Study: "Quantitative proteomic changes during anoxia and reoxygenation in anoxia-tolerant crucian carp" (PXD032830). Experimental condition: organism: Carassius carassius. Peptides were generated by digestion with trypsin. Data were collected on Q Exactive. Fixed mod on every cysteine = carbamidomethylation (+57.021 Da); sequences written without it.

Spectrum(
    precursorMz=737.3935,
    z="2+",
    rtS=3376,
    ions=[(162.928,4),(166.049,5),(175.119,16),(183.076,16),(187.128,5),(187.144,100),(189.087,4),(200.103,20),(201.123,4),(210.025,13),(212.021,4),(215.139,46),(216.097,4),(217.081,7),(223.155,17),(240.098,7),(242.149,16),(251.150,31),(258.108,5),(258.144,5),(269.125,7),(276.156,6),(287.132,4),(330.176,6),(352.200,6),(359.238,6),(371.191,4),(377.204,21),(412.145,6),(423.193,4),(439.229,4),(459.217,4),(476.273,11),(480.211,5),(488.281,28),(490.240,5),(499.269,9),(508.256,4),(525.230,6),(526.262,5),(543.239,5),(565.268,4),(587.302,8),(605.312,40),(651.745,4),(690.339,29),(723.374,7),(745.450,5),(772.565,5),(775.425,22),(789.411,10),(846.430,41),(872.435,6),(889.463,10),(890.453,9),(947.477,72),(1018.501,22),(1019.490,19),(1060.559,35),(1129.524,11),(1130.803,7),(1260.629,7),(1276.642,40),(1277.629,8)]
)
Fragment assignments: a2 = 187.144; b2 = 215.139; y2-H2O = 258.144; y2 = 276.156; internal LQE = 371.191; y3 = 377.204; y4 = 476.273; y10-NH3++ = 565.268; y5-H2O = 587.302; y5 = 605.312; y7 = 775.425; y8-NH3 = 872.435; y8 = 889.463; y9 = 1018.501; y10-NH3 = 1129.524
ID: TILQENGIEVTEK, probability 0.99
Calculated mass: 1472.7722 Da
Explained intensity: 35%
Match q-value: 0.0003
Order not fixed by the main ion series: T1-I2, L3-Q4, G7-I8, E12-K13
Likely interfering peptide: AQSELTGVSDELAR, charge 2, m/z 738.37; its peaks: y1 = 175.119; b2 = 200.103; y3 = 359.238; y4 = 488.281; y6 = 690.339; y7 = 789.411; y8 = 846.430; y9 = 947.477; y10 = 1060.559; y12 = 1276.642